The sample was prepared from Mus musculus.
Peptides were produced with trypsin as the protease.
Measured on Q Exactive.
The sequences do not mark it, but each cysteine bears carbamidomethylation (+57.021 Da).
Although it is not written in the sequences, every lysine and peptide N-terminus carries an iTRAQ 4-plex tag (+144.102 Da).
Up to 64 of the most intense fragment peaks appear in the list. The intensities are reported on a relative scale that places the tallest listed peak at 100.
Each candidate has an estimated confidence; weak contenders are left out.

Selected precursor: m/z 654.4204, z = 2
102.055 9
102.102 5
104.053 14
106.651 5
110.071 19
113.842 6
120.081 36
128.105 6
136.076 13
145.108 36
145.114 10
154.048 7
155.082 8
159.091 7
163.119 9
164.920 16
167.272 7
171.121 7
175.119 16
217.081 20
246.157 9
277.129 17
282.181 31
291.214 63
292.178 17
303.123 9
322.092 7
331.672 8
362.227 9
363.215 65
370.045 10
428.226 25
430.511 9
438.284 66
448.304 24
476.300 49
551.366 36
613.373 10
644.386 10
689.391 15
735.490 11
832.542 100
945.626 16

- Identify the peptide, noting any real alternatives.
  {"FALPALLFK": "very strong, 99%"}

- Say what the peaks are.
  y6 (832.542), y2 (438.284), b2 (363.215), y1 (291.214), b3 (476.300), imm F (120.081), y3 (551.366), intact tag (145.108), internal ALP (282.181), a3 (448.304), b1 (292.178), y7 (945.626), y5 (735.490), b5 (644.386)

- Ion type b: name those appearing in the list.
  b1, b2, b3 and b5.

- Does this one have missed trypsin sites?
  Missed cleavages: none.

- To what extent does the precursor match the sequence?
  Computed m/z 654.4201, giving +0.4 ppm error.